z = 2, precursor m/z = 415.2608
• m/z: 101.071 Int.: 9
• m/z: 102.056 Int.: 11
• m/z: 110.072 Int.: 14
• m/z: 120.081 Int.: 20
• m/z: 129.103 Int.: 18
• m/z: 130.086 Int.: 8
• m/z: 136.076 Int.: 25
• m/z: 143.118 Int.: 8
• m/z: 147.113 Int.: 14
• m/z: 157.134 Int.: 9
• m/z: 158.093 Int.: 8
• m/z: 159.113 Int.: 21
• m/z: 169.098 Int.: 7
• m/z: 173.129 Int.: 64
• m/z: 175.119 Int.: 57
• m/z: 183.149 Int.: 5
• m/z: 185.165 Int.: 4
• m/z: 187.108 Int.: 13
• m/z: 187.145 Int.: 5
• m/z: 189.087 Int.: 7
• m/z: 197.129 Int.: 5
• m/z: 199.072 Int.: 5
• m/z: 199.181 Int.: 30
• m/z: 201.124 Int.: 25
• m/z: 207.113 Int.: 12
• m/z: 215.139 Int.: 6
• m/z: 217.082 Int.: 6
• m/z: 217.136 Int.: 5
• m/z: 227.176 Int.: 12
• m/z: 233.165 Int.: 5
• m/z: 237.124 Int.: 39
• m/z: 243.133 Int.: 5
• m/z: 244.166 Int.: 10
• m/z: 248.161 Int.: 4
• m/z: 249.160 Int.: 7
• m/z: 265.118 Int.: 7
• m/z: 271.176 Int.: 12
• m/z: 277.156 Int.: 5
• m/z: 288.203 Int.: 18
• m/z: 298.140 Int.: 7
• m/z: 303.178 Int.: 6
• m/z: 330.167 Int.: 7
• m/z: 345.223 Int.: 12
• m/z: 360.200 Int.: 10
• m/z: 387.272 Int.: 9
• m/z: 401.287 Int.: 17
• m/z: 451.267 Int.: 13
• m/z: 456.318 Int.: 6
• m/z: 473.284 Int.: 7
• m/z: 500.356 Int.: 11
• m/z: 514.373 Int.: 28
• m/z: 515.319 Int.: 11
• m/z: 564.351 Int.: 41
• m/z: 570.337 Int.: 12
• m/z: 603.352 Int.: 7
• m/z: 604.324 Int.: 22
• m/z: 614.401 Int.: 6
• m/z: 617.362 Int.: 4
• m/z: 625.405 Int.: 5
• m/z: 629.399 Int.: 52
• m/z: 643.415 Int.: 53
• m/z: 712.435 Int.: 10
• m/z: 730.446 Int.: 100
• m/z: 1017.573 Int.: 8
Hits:
1. VSELLIR | 90%
Molecular formula: C37H68N10O11 | Calculated mass: 828.5069 Da | Explained intensity: 36% | Backbone bonds with an ion: 6 of 6 | Measured neutral mass: 828.507 Da
Explained peaks:
imm E: 102.056
y1-NH3: 158.093
a2: 159.113
b2-H2O: 169.098
y1: 175.119
b2: 187.108
y2-NH3: 271.176
y2: 288.203
b3-H2O: 298.140
y3: 401.287
y4: 514.373
y5-H2O: 625.405
y5: 643.415
y6-H2O: 712.435
y6: 730.446
Probably co-isolated: TVEIVLR, 2+, precursor 415.26. Ions: b2 201.124, b3 330.167, y3 387.272, y4 500.356, y5 629.399

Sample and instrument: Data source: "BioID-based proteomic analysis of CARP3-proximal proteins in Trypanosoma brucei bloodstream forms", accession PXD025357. The sample under study is from Trypanosoma brucei. Conditions of this sample: material: cells; time: bloodstream form. Protein cleavage by trypsin. Instrument: Q Exactive. Fragment m/z values are singly charged equivalents where a charge could be assigned, and as recorded otherwise.